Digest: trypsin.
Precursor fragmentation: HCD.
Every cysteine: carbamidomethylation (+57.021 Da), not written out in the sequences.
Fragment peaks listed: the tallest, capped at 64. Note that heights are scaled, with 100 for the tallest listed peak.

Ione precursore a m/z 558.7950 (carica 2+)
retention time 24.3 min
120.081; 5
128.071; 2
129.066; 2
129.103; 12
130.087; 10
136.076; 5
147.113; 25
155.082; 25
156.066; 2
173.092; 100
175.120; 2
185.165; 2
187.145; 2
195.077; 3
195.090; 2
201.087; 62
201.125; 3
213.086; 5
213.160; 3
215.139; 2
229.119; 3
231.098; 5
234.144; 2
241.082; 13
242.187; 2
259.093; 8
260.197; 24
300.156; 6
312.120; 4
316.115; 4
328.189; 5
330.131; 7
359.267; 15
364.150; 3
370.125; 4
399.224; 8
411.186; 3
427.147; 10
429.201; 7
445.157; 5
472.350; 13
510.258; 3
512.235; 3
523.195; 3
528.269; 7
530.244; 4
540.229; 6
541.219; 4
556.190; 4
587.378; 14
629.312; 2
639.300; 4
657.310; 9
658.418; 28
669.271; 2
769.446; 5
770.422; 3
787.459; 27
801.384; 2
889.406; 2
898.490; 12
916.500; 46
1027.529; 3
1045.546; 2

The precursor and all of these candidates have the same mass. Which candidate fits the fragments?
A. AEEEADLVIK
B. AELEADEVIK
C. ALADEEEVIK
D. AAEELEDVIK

Best fit: A
Tally of matched b and y ions: 11 for A, 6 for B, 4 for C and 4 for D.

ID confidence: confident, 99%
Fragment annotation: 147.113 (y1 +K), 260.197 (y2 +I), 359.267 (y3 +V), 472.350 (y4 +L), 587.378 (y5 +D), 658.418 (y6 +A), 787.459 (y7 +E), 916.500 (y8 +E), 1045.546 (y9 +E), 201.087 (b2 +AE), 330.131 (b3 +E), 129.103 (y1-H2O), 130.087 (y1-NH3), 242.187 (y2-H2O), 769.446 (y7-H2O), 898.490 (y8-H2O), 1027.529 (y9-H2O), 312.120 (b3-H2O), 173.092 (a2), 185.165 (int LV-CO), 201.125 (int DL-CO), 213.160 (int LV), 229.119 (int DL), 231.098 (int EE-CO), 241.082 (int EE-H2O), 259.093 (int EE), 300.156 (int ADL), 316.115 (int EAD), 328.189 (int DLV), 399.224 (int ADLV), 429.201 (int EADL), 445.157 (int EEAD)